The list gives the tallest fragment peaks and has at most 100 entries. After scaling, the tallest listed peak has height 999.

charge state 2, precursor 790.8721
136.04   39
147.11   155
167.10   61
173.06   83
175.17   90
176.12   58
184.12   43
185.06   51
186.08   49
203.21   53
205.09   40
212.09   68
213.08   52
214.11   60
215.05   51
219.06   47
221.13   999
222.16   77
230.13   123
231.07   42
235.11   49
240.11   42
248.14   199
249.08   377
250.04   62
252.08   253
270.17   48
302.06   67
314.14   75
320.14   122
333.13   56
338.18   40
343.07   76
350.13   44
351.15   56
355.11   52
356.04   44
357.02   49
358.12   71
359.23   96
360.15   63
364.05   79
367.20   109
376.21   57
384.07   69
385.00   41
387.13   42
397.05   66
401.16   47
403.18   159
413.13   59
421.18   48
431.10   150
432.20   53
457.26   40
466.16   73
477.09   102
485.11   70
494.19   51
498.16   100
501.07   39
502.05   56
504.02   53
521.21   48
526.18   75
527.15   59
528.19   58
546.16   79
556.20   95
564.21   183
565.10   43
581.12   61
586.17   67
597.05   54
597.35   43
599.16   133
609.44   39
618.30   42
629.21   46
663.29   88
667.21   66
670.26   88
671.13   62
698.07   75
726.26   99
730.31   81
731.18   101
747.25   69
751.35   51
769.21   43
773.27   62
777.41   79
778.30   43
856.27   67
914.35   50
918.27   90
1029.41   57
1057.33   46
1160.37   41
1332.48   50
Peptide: TFATMDHNVSTQTK (0.99)
Calculated mass: 1579.7301 Da; Precursor error: -0.3 ppm; Intensity explained: 40%; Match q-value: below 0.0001; From protein: 3-isopropylmalate dehydratase large subunit (leuC, Q8XA00); Taxon: Escherichia coli; Neutral mass: 1579.730 Da; Stretches of unproven order: T1-F2
Peak labels: {"221.13": "a2", "249.08": "b2", "248.14": "y2", "564.21": "y5", "403.18": "b4-H2O", "147.11": "y1", "230.13": "y2-H2O", "320.14": "b3", "477.09": "y4", "359.23": "y3-NH3", "918.27": "b8", "663.29": "y6", "777.41": "y7", "358.12": "y3-H2O", "302.06": "b3-H2O", "667.21": "b6", "1029.41": "y9", "376.21": "y3", "1332.48": "y12", "914.35": "y8", "421.18": "b4", "778.30": "y7 isotope", "565.10": "y5 isotope"}

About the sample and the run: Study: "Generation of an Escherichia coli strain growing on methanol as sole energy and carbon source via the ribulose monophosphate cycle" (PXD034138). Material from Escherichia coli was analysed. Conditions of this sample: material: cells. The sample was digested using trypsin. The spectra were recorded on Orbitrap Fusion Lumos. Fragment tolerance: 0.5 m/z.